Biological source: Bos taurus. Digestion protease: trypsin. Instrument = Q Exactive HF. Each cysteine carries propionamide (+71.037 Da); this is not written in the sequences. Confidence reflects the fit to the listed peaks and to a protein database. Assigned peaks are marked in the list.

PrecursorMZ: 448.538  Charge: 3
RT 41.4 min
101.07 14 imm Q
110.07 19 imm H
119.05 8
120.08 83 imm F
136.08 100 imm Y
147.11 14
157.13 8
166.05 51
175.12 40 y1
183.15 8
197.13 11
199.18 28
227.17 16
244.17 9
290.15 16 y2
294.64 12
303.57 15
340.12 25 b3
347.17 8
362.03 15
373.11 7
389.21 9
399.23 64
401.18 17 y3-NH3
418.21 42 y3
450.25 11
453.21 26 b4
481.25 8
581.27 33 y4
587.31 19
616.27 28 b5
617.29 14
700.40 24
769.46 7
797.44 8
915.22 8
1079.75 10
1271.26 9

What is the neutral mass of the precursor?
1342.592 Da [(m/z − 1.00728) × 3].

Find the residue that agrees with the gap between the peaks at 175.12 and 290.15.
The match is aspartate (D): gap 115.03, residue mass 115.03.

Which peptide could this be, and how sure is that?
DSHLYFYQDR, high, 99%

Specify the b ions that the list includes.
b3, b4 and b5.

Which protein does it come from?
Actin filament-associated protein 1-like 2 (AFAP1L2, Q17R10), residues 377 to 386.

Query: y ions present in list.
y1, y2, y3 and y4.

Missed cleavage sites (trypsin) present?
No site was missed.